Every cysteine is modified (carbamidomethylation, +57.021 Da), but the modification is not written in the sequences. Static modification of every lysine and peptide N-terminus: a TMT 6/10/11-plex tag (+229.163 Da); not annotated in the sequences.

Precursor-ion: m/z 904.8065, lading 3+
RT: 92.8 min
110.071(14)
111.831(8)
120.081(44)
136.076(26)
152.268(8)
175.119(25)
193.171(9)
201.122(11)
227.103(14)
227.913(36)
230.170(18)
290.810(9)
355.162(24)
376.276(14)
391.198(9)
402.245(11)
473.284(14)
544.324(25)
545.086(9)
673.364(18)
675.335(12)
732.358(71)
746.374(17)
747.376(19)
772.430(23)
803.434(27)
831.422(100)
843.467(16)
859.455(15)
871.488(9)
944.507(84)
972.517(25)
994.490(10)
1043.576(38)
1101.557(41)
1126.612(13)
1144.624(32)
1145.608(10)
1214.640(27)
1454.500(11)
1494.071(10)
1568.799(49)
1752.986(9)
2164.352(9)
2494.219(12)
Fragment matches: 175.12 is y(1); 201.12 is int VT; 227.10 is int PE; 230.17 is intact tag; 355.16 is int PEQ; 402.25 is y(3); 473.28 is y(4); 544.32 is y(5); 673.36 is y(6); 675.34 is b(4); 732.36 is b(5); 772.43 is y(7); 803.43 is a(6); 831.42 is b(6); 843.47 is y(8); 944.51 is b(7); 972.52 is y(9); 1043.58 is b(8); 1101.56 is y(10); 1126.61 is b(9)-H2O; 1144.62 is b(9); 1214.64 is y(11); 1568.80 is y(14)
Leading candidate: ECGVGVIVTPEQIEEAVEAAINR, firm
Chemical formula: C113[13C]4H195N30[15N]O40S
Error: -1.0 ppm
Protein match: Glutamine--tRNA ligase (QARS1, P47897)
Position in protein: 110-132

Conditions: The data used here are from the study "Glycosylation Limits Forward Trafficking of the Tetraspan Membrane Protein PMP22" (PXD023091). Source species: Homo sapiens. The study asks how N-glycosylation and ER quality control factors limit plasma membrane trafficking of PMP22 and its Charcot-Marie-Tooth disease variants. Myc-tagged wild type, glycosylation-deficient N41Q and unstable L16P PMP22 were expressed in HEK293 cells and co-immunoprecipitated with anti-myc beads; interacting proteins were quantified by TMT 6-plex against mock (untagged) controls. Experimental condition: strain: HEK293; material: cell lysate; treatment: anti-myc co-immunoprecipitation (PMP22 bait); extract: anti-myc immunoprecipitate; method: TMT 6-plex, MudPIT LC-MS/MS. The digest was prepared with trypsin. Fragmentation type: HCD.